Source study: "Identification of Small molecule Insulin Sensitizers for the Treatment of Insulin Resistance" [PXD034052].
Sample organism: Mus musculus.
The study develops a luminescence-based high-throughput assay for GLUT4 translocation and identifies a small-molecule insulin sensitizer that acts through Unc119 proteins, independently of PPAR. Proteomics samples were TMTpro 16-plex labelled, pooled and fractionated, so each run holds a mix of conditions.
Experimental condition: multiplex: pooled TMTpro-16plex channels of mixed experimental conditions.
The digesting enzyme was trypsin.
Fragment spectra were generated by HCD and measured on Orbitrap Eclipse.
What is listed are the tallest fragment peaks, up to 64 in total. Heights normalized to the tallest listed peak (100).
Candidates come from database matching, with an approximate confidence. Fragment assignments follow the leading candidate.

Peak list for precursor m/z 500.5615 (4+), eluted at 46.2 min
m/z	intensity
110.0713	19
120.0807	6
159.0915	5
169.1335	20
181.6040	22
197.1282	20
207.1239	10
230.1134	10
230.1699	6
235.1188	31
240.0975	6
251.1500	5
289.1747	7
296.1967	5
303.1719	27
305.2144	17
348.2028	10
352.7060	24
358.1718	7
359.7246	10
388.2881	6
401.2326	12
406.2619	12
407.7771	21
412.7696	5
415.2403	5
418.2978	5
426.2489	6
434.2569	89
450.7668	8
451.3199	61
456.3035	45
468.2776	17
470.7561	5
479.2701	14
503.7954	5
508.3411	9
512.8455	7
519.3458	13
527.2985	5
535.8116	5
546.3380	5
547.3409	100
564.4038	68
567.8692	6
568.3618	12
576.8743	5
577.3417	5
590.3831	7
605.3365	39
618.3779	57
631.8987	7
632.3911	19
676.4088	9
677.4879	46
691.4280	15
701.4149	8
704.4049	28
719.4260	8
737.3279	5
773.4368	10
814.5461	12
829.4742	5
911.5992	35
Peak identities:
110.0713	imm. H
207.1239	int(PH-CO)
230.1134	int(TQ)
235.1188	int(PH)
251.1500	int(HL)
305.2144	tag ion
348.2028	int(LPH)
358.1718	int(TQQ)
406.2619	a1
407.7771	y4^2
434.2569	b1
451.3199	y1
456.3035	y5^2
512.8455	y6^2
519.3458	a2
547.3409	b2
564.4038	y2
568.3618	y7-NH3^2
576.8743	y7^2
590.3831	a3
618.3779	b3
632.3911	y8-NH3^2
677.4879	y3
691.4280	y9^2
701.4149	b4-H2O
719.4260	b4
814.5461	y4
829.4742	b5-H2O
911.5992	y5
Ranking:
1. [+304.2071]-ELATQQLPHLLK[+304.2071]	99%
Modifications: a TMTpro tag on the N-terminus and a TMTpro tag on K12 | Elemental formula: C79[13C]14H157N19[15N]4O24 | Mass error: +2.3 ppm | Bonds covered: 11 of 11 | Source protein: Protein S100-A13 (S100a13, P97352) | Protein positions: 40-51 | Organism: Mus musculus | Neutral mass: 1998.217 Da | Order taken from the database: none